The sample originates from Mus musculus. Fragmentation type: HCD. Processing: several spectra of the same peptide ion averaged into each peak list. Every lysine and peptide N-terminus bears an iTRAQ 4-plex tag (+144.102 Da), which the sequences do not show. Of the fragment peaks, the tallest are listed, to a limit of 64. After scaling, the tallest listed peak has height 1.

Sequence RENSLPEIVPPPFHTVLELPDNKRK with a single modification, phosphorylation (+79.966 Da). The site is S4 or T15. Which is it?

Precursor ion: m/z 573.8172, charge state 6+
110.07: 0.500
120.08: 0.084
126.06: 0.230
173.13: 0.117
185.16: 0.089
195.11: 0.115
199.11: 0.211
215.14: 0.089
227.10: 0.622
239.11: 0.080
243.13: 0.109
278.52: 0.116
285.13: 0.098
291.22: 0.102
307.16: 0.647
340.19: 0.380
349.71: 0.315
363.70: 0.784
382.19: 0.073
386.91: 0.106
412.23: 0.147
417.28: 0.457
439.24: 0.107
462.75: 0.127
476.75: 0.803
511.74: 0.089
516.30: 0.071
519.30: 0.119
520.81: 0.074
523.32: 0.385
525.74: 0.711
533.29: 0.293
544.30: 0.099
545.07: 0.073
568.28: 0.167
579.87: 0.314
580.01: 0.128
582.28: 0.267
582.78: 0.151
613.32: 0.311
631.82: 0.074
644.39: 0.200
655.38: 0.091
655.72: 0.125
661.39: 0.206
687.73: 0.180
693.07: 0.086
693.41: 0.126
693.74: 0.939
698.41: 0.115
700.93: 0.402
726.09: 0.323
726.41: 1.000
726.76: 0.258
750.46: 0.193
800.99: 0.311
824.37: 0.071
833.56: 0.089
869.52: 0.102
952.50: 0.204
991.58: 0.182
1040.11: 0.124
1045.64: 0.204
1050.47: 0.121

The observation of b(7)++ at 525.74, y(15)+++ at 693.74 and y(16)+++ at 726.09 is consistent with S4 and inconsistent with T15. The site is S4, that is, RENS(+79.97)LPEIVPPPFHTVLELPDNKRK.

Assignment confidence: near certain
Fragment matches:
726.41,b(5)-H3PO4+
693.74,y(15)+++
476.75,b(7)-H3PO4++
363.70,b(5)-H3PO4++
525.74,b(7)++
307.16,b(4)-H3PO4++
227.10,int(PE)
110.07,Imm-H
417.28,y(4)++
700.93,y(9)++
523.32,y(6)++
340.19,int(LPE)
726.09,y(16)+++
579.87,y(7)++
800.99,y(11)++
533.29,b(8)-H3PO4++
582.28,b(8)++
199.11,int(PE-CO)
661.39,y(14)+++
1045.64,y(6)+
952.50,b(7)-H3PO4+
644.39,y(8)++
750.46,y(10)++
991.58,y(14)++
582.78,b(8)++ M+1
580.01,y(12)+++
1040.11,y(15)++
1050.47,b(7)+
278.52,y(4)+++
195.11,int(PP)
243.13,int(EI)
439.24,int(PPPF)
386.91,y(7)+++
291.22,y(1)+
869.52,y(12)++
544.30,b(3)+
285.13,int(FH)
215.14,int(EI-CO)
833.56,y(4)+
120.08,Imm-F
239.11,int(HT)
631.82,b(9)++
382.19,int(PFH)
824.37,b(5)+
516.30,a(3)+